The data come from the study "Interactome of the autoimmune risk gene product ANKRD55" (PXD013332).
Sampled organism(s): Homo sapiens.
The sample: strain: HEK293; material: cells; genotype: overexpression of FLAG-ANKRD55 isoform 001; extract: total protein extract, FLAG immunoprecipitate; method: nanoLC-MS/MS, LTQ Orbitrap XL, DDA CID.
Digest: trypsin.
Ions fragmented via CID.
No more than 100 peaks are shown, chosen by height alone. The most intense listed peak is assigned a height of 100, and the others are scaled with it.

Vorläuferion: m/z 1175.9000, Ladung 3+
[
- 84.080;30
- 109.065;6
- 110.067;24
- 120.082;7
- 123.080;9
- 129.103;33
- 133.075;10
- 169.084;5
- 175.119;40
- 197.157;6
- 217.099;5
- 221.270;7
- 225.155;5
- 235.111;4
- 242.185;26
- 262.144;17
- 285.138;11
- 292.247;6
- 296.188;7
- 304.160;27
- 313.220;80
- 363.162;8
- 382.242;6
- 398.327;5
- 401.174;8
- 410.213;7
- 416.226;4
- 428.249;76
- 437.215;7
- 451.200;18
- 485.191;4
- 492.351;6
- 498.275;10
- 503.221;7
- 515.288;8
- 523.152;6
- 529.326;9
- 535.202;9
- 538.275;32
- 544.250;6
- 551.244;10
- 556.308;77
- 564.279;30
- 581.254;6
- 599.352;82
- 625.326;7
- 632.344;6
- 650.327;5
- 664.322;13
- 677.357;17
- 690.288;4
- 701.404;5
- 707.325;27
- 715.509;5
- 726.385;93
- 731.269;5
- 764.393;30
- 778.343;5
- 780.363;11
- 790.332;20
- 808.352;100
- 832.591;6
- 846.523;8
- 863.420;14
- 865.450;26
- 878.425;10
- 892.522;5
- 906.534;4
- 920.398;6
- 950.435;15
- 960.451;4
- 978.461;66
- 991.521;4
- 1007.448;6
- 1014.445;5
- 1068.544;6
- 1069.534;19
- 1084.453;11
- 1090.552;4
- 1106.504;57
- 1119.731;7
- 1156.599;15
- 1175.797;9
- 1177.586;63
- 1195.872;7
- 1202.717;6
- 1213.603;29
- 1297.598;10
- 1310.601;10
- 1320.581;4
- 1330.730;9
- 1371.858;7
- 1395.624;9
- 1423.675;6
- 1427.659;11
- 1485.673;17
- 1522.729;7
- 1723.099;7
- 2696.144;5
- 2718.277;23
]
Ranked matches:
  KLADQC(triox)TGLQGFLVFHSFGGGTGSGFTSLLM(ox)ER 85%
  something unlisted 15%
Modified residues: trioxidation on C6 and oxidation on M31
Elemental formula: C154H237N41O50S2
Error: +2.2 ppm
Intensity explained: 51%
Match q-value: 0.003
Neutral mass: 3524.678 Da
Labelled peaks: y1 = 175.119 | y2 = 304.160 | y3 = 451.200 | y4 = 564.279 | y5 = 677.357 | y6 = 764.393 | y7 = 865.450 | y9 = 1069.534 | y11 = 1213.603 | y15 = 1485.673 | y26 = 2718.277 | b2 = 242.185 | b3 = 313.220 | b4 = 428.249 | b5 = 556.308 | b7 = 808.352 | b9 = 978.461 | b10 = 1106.504 | b12 = 1310.601 | b13 = 1423.675 | b14 = 1522.729 | y3-18^2+ = 217.099 | y12-17 = 1297.598 | b2-17 = 225.155 | b6-17 = 690.288 | b7-18 = 790.332 | b9-18 = 960.451 | immonium K-17 = 84.080 | immonium F = 120.082